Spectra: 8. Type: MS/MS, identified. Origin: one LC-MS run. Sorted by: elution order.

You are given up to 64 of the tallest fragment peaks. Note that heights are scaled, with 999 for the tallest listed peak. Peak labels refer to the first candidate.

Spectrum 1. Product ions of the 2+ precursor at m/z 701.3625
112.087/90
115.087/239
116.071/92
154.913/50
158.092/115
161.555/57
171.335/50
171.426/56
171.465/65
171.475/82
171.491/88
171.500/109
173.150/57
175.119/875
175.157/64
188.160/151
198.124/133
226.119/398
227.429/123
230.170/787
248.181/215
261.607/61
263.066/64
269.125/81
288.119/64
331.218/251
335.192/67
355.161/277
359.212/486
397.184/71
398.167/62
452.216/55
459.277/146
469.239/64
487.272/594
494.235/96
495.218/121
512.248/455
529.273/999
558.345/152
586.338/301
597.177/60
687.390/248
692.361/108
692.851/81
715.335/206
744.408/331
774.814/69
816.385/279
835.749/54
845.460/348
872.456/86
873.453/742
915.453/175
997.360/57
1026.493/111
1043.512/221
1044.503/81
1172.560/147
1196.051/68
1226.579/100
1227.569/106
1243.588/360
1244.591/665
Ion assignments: y4 at 529.273 | y1 at 175.119 | tag ion at 230.170 | b6 at 873.453 | b2 at 487.272 | b1 at 359.212 | y4-NH3 at 512.248 | int. PQ at 226.119 | a6 at 845.460 | b5 at 744.408 | b3 at 586.338 | y7 at 816.385 | int. EPQ at 355.161 | a1 at 331.218 | b4 at 687.390 | y9 at 1043.512 | y6 at 715.335 | y8 at 915.453 | a3 at 558.345 | a2 at 459.277 | int. PQ-CO at 198.124 | y1-NH3 at 158.092 | y9-NH3 at 1026.493 | parent-H2O²⁺ at 692.361 | imm R-NH3 at 112.087 | parent-NH3²⁺ at 692.851 | int. TGE at 288.119
First choice: (+229.16)-Q(+0.98)QVTGEPQER, secure
Mods: a TMT 6/10/11-plex tag on the N-terminus and deamidation on Q1
Calculated mass: 1400.7099 Da
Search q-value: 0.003

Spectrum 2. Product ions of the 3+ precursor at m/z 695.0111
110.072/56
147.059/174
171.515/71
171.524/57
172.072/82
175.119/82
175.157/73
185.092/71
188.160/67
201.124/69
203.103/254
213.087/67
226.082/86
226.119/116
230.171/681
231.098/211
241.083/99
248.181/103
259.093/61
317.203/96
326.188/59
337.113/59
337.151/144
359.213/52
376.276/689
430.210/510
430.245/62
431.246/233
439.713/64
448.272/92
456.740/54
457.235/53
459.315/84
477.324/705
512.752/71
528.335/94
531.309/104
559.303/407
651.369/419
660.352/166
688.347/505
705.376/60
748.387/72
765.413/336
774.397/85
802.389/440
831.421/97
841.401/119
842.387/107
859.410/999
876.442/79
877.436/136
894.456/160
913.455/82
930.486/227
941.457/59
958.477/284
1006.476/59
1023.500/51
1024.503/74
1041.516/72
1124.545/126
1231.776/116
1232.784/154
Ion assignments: b6 at 859.410 | y2 at 477.324 | y1 at 376.276 | tag ion at 230.171 | b4 at 688.347 | b5 at 802.389 | y3 at 651.369 | b3 at 559.303 | y4 at 765.413 | b7 at 958.477 | int. TE-CO at 203.103 | b2 at 431.246 | a7 at 930.486 | int. TE at 231.098 | a4 at 660.352 | y5 at 894.456 | y5-NH3 at 877.436 | y7 at 1124.545 | b6-H2O at 841.401 | b6-NH3 at 842.387 | a3 at 531.309 | int. EE-H2O at 241.083 | a6 at 831.421 | b1 at 317.203 | a5 at 774.397 | y2-H2O at 459.315 | int. NG at 172.072 | y5-H2O at 876.442 | y6 isotope at 1024.503 | b8-H2O at 1041.516 | y4-NH3 at 748.387 | int. VT at 201.124 | int. TE-H2O at 213.087 | int. EE at 259.093 | y3²⁺ at 326.188 | b7-NH3 at 941.457 | y6-NH3 at 1006.476 | y6 at 1023.500
First choice: [+229.1629]-SNQENGVTEENC[+71.0371]TK[+229.1629] as its M+1 isotope, probable

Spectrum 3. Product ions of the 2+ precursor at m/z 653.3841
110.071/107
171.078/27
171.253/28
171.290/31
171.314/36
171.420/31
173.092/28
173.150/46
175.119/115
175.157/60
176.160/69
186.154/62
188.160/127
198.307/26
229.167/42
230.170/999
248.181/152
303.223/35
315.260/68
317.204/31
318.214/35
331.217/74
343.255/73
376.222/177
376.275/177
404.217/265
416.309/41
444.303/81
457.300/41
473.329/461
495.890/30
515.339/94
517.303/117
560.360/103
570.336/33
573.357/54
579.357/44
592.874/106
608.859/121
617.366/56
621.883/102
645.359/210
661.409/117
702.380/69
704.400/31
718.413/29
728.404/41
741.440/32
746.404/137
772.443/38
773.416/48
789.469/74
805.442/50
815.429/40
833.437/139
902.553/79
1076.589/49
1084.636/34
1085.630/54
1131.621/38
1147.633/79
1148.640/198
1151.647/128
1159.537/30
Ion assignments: tag ion at 230.170 | y2 at 473.329 | b1 at 404.217 | b3 at 645.359 | a1 at 376.222 | y1 at 376.275 | b5 at 833.437 | b4 at 746.404 | b2 at 517.303 | y4 at 661.409 | y3 at 560.360 | y6 at 902.553 | y5 at 789.469 | a3 at 617.366 | a5 at 805.442 | b4-H2O at 728.404 | b5-H2O at 815.429 | y5-NH3 at 772.443 | a4 at 718.413
First choice: [+229.1629]-C[+71.0371]LQTSPK[+229.1629], probable

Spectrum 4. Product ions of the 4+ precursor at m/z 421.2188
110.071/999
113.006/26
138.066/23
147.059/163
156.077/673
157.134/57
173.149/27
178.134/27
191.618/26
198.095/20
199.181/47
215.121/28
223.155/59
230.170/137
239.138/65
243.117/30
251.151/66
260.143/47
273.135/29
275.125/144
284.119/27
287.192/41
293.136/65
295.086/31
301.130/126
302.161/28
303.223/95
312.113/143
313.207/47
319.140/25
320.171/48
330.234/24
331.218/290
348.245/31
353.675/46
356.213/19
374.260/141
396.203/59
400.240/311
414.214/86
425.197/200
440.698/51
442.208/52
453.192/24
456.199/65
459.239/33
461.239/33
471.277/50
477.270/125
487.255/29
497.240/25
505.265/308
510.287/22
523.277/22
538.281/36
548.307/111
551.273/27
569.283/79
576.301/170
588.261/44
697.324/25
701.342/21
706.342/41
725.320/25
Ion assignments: imm H at 110.071 | y1 at 156.077 | b2 at 505.265 | b1 at 331.218 | int. LC[+71.0371]H at 425.197 | b3 at 576.301 | y2-H2O at 275.125 | int. C[+71.0371]H at 312.113 | tag ion at 230.170 | int. YH at 301.130 | a2 at 477.270 | a3 at 548.307 | a1 at 303.223 | int. HIY at 414.214 | y4 at 569.283 | int. HI at 251.151 | y2 at 293.136 | y3 at 456.199 | int. HI-CO at 223.155 | y6²⁺ at 440.698 | y5²⁺ at 353.675 | int. C[+71.0371]HIY at 588.261 | y5 at 706.342 | int. ILC[+71.0371]H at 538.281 | b2-H2O at 487.255 | int. YH-CO at 273.135 | y4-H2O at 551.273 | int. C[+71.0371]H-CO at 284.119 | y7²⁺ at 497.240 | y1-H2O at 138.066
First choice: [+229.1629]-TC[+71.0371]AILC[+71.0371]HIYHH, probable

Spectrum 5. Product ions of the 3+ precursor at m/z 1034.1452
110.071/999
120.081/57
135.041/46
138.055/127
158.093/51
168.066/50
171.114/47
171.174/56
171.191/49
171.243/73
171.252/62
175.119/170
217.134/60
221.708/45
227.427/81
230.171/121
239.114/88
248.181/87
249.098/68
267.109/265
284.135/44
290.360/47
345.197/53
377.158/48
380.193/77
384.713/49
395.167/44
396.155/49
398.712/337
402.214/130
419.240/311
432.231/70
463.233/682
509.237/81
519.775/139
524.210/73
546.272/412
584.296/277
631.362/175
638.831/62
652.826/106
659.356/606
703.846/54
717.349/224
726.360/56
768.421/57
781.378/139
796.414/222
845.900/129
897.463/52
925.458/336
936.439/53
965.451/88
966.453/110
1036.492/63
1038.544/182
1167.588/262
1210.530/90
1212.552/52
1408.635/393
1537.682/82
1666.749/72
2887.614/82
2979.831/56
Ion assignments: imm H at 110.071 | b6²⁺ at 463.233 | b4 at 659.356 | b3 at 546.272 | y12 at 1408.635 | b5²⁺ at 398.712 | b6 at 925.458 | y3 at 419.240 | b8²⁺ at 584.296 | int. HE at 267.109 | b8 at 1167.588 | b10²⁺ at 717.349 | b5 at 796.414 | b7 at 1038.544 | a4 at 631.362 | y1 at 175.119 | b7²⁺ at 519.775 | b11²⁺ at 781.378 | y3-NH3 at 402.214 | b12²⁺ at 845.900 | tag ion at 230.171 | y8 isotope at 966.453 | b9²⁺ at 652.826 | y10 at 1210.530 | y8 at 965.451 | int. HE-CO at 239.114 | y13 at 1537.682 | int. HELE at 509.237 | int. IHE at 380.193 | int. EHEQ at 524.210 | b2 at 432.231 | int. HE-H2O at 249.098 | y9 at 1036.492 | a5 at 768.421 | imm F at 120.081 | b1 at 345.197 | b14-NH3²⁺ at 936.439 | a6 at 897.463 | y1-NH3 at 158.093 | int. EHE at 396.155 | int. HEQ-H2O at 377.158 | int. HEQ at 395.167
First choice: [+229.1629]-DSNIHELEHEQEPTC[+71.0371]ASQMAEPFR as its M+2 isotope, probable

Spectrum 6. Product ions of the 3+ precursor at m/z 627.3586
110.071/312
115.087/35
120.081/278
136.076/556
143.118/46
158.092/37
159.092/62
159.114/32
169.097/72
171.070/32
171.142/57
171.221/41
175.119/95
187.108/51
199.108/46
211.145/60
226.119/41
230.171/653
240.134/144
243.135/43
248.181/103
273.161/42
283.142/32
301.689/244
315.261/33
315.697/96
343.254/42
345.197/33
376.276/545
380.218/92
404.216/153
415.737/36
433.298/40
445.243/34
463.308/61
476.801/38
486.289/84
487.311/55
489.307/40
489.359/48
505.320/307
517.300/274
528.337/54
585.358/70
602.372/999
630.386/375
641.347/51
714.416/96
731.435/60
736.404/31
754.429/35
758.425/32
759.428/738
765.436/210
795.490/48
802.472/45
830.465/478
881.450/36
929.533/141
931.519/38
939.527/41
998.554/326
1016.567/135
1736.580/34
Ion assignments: y3 at 602.372 | b4 at 759.428 | tag ion at 230.171 | imm Y at 136.076 | y1 at 376.276 | b5 at 830.465 | b3 at 630.386 | b7-H2O at 998.554 | y2 at 505.320 | b2 at 517.300 | y3²⁺ at 301.689 | y4 at 765.436 | b1 at 404.216 | b6 at 929.533 | b7 at 1016.567 | int. VS-H2O at 169.097 | a4 at 731.435 | y2-H2O at 487.311 | int. VS at 187.108 | a5 at 802.472 | int. LE at 243.135 | a2 at 489.307 | int. VS-CO at 159.114
First choice: [+229.1629]-C[+71.0371]LLEAVSVYPEK[+229.1629], probable

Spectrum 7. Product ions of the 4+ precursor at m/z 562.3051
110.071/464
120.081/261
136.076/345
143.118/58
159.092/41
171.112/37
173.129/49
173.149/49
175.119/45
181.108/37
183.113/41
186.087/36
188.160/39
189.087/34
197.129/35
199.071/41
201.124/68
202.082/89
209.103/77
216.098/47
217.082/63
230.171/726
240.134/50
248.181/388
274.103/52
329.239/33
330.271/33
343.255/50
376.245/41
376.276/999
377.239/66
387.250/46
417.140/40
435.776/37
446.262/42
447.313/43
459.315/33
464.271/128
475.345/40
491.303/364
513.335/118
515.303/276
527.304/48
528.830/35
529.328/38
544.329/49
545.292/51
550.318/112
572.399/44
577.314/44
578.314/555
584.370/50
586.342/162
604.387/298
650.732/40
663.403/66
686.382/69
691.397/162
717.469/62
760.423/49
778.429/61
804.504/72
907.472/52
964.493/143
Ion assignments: y1 at 376.276 | tag ion at 230.171 | b3 at 578.314 | y2 at 491.303 | imm Y at 136.076 | y3 at 604.387 | imm F at 120.081 | b4 at 691.397 | b7 at 964.493 | b2 at 464.271 | a3 at 550.318 | int. SN at 202.082 | y5 at 804.504 | int. IS at 201.124 | b1 at 377.239 | a4 at 663.403 | int. SE at 217.082 | y4 at 717.469 | b5 at 778.429 | int. GL-CO at 143.118 | b6 at 907.472 | int. SEG at 274.103 | b5-H2O at 760.423 | int. IS-CO at 173.129 | b2-H2O at 446.262 | int. IS-H2O at 183.113 | int. SE-H2O at 199.071 | int. GL at 171.112 | int. SE-CO at 189.087
First choice: (+229.16)-FSNISEGLSN(+0.98)YSIIDK(+229.16), probable
Mods: a TMT 6/10/11-plex tag on the N-terminus, deamidation on N10 and a TMT 6/10/11-plex tag on K16
Calculated mass: 2245.1884 Da

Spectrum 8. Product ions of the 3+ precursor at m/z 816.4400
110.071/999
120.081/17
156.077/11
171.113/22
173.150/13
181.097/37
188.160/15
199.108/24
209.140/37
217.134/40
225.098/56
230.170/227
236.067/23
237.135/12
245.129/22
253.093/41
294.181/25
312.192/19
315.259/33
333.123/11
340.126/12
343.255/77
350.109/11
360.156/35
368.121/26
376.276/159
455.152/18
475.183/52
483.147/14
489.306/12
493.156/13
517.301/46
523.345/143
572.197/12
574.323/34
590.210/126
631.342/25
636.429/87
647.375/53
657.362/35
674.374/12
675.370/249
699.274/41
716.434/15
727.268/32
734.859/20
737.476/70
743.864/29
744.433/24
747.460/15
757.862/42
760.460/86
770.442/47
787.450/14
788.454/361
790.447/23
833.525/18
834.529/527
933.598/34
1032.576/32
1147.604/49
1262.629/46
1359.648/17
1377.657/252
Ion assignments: imm H at 110.071 | y5 at 834.529 | b5 at 788.454 | b10 at 1377.657 | b4 at 675.370 | tag ion at 230.170 | y1 at 376.276 | y2 at 523.345 | int. PFDDD at 590.210 | y3 at 636.429 | a5 at 760.460 | b1 at 343.255 | y4 at 737.476 | int. DH-CO at 225.098 | a4 at 647.375 | int. PFDD at 475.183 | b8 at 1147.604 | b5-H2O at 770.442 | b2 at 517.301 | b9 at 1262.629 | b11²⁺ at 757.862 | int. DH at 253.093 | int. PF-CO at 217.134 | int. PT-H2O at 181.097 | int. HV-CO at 209.140 | b4-H2O at 657.362 | int. PFD at 360.156 | b3 at 574.323 | y6 at 933.598 | a1 at 315.259 | b7 at 1032.576 | int. PFDDDH at 727.268 | int. DDH at 368.121 | int. TLP-H2O at 294.181 | int. PT at 199.108 | int. PT-CO at 171.113 | int. PF at 245.129 | int. TLP at 312.192 | b10-H2O at 1359.648 | imm F at 120.081 | int. DDDH at 483.147 | int. FDDD at 493.156 | int. HV at 237.135 | a2 at 489.306 | int. C[+71.0371]GT at 333.123
First choice: [+229.1629]-LC[+71.0371]GTLPFDDDHVPTLFK[+229.1629], probable

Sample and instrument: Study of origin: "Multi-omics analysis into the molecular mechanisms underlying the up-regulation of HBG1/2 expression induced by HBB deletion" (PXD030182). Organism(s): Homo sapiens. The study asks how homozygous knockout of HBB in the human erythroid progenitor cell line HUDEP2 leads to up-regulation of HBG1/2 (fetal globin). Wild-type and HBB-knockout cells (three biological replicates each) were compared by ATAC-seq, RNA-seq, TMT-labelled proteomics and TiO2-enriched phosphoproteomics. FASP trypsin digestion, 6-plex TMT labelling, HPLC peptide fractionation, TiO2 phosphopeptide enrichment; nano-LC (EASY-nLC 1000) C18 gradient with formic acid/acetonitrile, Orbitrap Exploris 480, DDA top-15 HCD. Sample details: strain: HUDEP2; material: cells; mixed conditions: wild type and HBB knockout. Digested with trypsin. Precursor fragmentation: HCD.